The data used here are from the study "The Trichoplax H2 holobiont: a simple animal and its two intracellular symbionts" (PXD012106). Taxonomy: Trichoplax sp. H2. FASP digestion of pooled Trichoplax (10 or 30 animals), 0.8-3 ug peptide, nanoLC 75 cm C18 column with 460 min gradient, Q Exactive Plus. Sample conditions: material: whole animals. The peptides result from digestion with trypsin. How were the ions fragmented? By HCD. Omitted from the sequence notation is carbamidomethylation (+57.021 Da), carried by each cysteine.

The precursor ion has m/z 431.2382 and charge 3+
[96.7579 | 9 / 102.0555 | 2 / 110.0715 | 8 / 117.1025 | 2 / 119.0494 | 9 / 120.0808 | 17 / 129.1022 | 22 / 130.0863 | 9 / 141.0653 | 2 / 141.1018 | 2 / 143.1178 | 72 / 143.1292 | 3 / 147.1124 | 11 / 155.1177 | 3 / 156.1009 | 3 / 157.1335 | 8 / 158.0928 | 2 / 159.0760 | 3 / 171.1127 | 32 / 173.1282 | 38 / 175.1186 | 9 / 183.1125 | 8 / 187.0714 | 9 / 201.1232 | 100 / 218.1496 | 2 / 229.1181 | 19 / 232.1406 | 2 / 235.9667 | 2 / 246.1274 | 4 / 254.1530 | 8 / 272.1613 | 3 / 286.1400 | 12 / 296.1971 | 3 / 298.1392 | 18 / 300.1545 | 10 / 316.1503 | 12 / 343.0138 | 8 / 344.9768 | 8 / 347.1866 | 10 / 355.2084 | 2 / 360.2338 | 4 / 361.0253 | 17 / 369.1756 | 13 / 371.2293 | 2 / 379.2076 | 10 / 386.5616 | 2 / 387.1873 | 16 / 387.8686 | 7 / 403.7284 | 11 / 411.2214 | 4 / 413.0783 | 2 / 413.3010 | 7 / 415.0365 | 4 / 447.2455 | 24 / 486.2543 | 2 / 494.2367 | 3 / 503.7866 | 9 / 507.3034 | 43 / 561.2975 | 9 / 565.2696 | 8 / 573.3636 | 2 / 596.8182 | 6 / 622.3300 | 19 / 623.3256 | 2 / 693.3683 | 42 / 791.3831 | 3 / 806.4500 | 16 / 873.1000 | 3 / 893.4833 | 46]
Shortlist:
  VADISLADFGRK: confident
PTMs: none; Elemental formula: C57H94N16O18; Mass error: -0.3 ppm; Matched intensity: 78%; Protein: Adenosylhomocysteinase (TRIADDRAFT_63278, B3RVD8); Observed mass: 1290.693 Da; Stretches of unproven order: G10-R11
Interpreted peaks:
201.1232: internal IS
143.1178: a2+
893.4833: y8+
507.3034: y4+
693.3683: y6+
173.1282: internal IS-CO
171.1127: b2+
447.2455: y8++
129.1022: y1-H2O+
622.3300: y5+
229.1181: internal DI
298.1392: internal DIS-H2O
120.0808: imm(F)
806.4500: y7+
387.1873: internal ADIS
316.1503: internal DIS
286.1400: b3+
147.1124: y1+
403.7284: y7++
300.1545: internal ADI
347.1866: y6++
187.0714: internal AD
130.0863: y1-NH3+
503.7866: y9++
561.2975: y10++
183.1125: internal IS-H2O
254.1530: y4++
596.8182: y11++
360.2338: y3+
272.1613: internal SLA
159.0760: internal AD-CO
486.2543: b5+